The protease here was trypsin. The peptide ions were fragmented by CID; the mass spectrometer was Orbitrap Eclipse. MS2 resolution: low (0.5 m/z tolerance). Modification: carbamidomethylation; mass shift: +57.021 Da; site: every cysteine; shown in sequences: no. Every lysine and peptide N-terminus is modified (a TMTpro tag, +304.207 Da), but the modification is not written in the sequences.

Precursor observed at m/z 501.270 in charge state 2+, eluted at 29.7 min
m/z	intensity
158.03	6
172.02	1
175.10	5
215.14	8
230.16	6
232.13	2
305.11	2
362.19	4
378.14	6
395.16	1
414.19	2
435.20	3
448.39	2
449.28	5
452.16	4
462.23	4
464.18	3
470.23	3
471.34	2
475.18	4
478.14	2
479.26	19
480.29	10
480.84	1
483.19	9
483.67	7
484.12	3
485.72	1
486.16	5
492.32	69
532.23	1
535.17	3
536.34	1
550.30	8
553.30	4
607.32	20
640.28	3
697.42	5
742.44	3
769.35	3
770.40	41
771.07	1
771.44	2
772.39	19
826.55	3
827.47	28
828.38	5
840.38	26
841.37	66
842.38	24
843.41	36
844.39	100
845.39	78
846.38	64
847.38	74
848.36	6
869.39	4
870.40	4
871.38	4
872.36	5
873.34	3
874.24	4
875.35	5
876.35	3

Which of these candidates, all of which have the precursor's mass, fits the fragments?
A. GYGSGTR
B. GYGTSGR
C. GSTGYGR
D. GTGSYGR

It is C, GSTGYGR. Tally of matched b and y ions: 4 for A, 6 for B, 12 for C and 8 for D.

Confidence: very high, 99%
Ions assigned: 158.03 is y1-NH3 | 175.10 is y1 | 215.14 is y2-NH3 | 232.13 is y2 | 362.19 is b1 | 378.14 is y3-NH3 | 395.16 is y3 | 435.20 is y4-NH3 | 449.28 is b2 | 452.16 is y4 | 492.32 is p-H2O++ | 535.17 is y5-H2O | 550.30 is b3 | 553.30 is y5 | 607.32 is b4 | 640.28 is y6 | 742.44 is a5 | 770.40 is b5 | 827.47 is b6 | 828.38 is b6 M+1